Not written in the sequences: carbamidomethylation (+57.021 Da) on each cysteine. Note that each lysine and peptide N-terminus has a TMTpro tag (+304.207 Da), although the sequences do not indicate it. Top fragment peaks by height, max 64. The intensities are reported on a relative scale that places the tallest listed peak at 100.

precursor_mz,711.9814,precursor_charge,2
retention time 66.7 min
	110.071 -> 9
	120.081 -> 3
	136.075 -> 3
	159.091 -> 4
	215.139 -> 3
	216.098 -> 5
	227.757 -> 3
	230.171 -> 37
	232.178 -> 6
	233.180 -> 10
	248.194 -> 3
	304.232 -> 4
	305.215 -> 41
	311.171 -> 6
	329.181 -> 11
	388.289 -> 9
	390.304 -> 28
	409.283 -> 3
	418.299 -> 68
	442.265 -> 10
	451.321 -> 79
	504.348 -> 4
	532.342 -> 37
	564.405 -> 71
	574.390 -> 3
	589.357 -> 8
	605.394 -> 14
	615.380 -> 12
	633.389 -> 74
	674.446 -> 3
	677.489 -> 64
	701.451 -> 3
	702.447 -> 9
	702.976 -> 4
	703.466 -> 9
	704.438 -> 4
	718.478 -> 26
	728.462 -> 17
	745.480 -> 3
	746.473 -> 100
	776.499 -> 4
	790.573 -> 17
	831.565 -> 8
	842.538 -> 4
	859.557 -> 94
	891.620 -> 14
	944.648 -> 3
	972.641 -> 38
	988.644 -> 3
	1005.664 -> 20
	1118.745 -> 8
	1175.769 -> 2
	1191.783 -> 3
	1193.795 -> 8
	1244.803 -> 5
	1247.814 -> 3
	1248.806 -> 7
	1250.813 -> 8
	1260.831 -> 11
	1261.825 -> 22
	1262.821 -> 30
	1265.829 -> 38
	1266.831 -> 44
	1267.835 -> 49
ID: LNTIIIK
Assignment confidence: 90%
Could also be: LNTLLIK - 10%
The sequence fits with Ile and with Leu.
Mods: only the fixed ones | Formula: C54[13C]14H121N11[15N]4O16 | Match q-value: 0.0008 | Order taken from the database: none
Peak assignments for the leading candidate:
	110.071 -> 9 [n/a]
	120.081 -> 3 [n/a]
	136.075 -> 3 [n/a]
	159.091 -> 4 [n/a]
	215.139 -> 3 [internal TI]
	216.098 -> 5 [internal NT]
	227.757 -> 3 [n/a]
	230.171 -> 37 [n/a]
	232.178 -> 6 [n/a]
	233.180 -> 10 [n/a]
	248.194 -> 3 [n/a]
	304.232 -> 4 [n/a]
	305.215 -> 41 [intact tag]
	311.171 -> 6 [internal NTI-H2O]
	329.181 -> 11 [internal NTI]
	388.289 -> 9 [n/a]
	390.304 -> 28 [a1]
	409.283 -> 3 [n/a]
	418.299 -> 68 [b1]
	442.265 -> 10 [internal NTII]
	451.321 -> 79 [y1]
	504.348 -> 4 [a2]
	532.342 -> 37 [b2]
	564.405 -> 71 [y2]
	574.390 -> 3 [n/a]
	589.357 -> 8 [n/a]
	605.394 -> 14 [a3]
	615.380 -> 12 [b3-H2O]
	633.389 -> 74 [b3]
	674.446 -> 3 [n/a]
	677.489 -> 64 [y3]
	701.451 -> 3 [n/a]
	702.447 -> 9 [n/a]
	702.976 -> 4 [prec-H2O++]
	703.466 -> 9 [prec-NH3++]
	704.438 -> 4 [n/a]
	718.478 -> 26 [a4]
	728.462 -> 17 [b4-H2O]
	745.480 -> 3 [n/a]
	746.473 -> 100 [b4]
	776.499 -> 4 [n/a]
	790.573 -> 17 [y4]
	831.565 -> 8 [a5]
	842.538 -> 4 [b5-NH3]
	859.557 -> 94 [b5]
	891.620 -> 14 [y5]
	944.648 -> 3 [a6]
	972.641 -> 38 [b6]
	988.644 -> 3 [y6-NH3]
	1005.664 -> 20 [y6]
	1118.745 -> 8 [n/a]
	1175.769 -> 2 [n/a]
	1191.783 -> 3 [n/a]
	1193.795 -> 8 [n/a]
	1244.803 -> 5 [n/a]
	1247.814 -> 3 [n/a]
	1248.806 -> 7 [n/a]
	1250.813 -> 8 [n/a]
	1260.831 -> 11 [n/a]
	1261.825 -> 22 [n/a]
	1262.821 -> 30 [n/a]
	1265.829 -> 38 [n/a]
	1266.831 -> 44 [n/a]
	1267.835 -> 49 [n/a]

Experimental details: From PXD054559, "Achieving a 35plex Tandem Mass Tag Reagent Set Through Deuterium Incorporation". Organism: Homo sapiens. The protein sample was treated with trypsin for digestion. Fragmentation method: HCD.